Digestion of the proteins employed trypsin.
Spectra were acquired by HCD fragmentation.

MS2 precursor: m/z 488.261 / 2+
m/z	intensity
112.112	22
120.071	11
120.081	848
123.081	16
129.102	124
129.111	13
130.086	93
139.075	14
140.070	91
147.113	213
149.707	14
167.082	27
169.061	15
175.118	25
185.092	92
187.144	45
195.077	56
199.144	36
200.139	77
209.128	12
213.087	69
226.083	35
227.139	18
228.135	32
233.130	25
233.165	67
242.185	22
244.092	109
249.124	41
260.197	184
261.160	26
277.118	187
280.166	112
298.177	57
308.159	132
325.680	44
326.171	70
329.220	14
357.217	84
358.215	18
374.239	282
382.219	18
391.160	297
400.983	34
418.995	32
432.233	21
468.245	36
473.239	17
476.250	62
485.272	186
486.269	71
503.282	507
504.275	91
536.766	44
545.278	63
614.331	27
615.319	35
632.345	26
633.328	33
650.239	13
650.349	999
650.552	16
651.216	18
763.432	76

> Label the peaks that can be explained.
{"147.113": "y1 +K", "260.197": "y2 +L", "374.239": "y3 +N", "503.282": "y4 +E", "650.349": "y5 +F", "325.680": "y5++", "763.432": "y6 +I", "382.219": "y6++", "213.087": "b2 +(pyro)-QT", "326.171": "b3 +I", "473.239": "b4 +F", "129.102": "y1-H2O", "130.086": "y1-NH3", "242.185": "y2-H2O", "357.217": "y3-NH3", "485.272": "y4-H2O", "632.345": "y5-H2O", "633.328": "y5-NH3", "195.077": "b2-H2O", "308.159": "b3-H2O", "185.092": "a2", "298.177": "a3", "200.139": "internal NL-CO", "226.083": "internal EN-H2O", "228.135": "internal NL", "233.165": "internal IF-CO", "244.092": "internal EN", "249.124": "internal FE-CO", "261.160": "internal IF", "277.118": "internal FE", "391.160": "internal FEN", "120.081": "F immonium"}

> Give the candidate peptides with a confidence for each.
(pyro)-QTIFENLK
Probability correct: 99%

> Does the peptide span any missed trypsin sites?
None present.

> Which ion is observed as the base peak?
m/z 650.349 corresponds to y5, i.e. the last 5 residues (FENLK), charge 1+.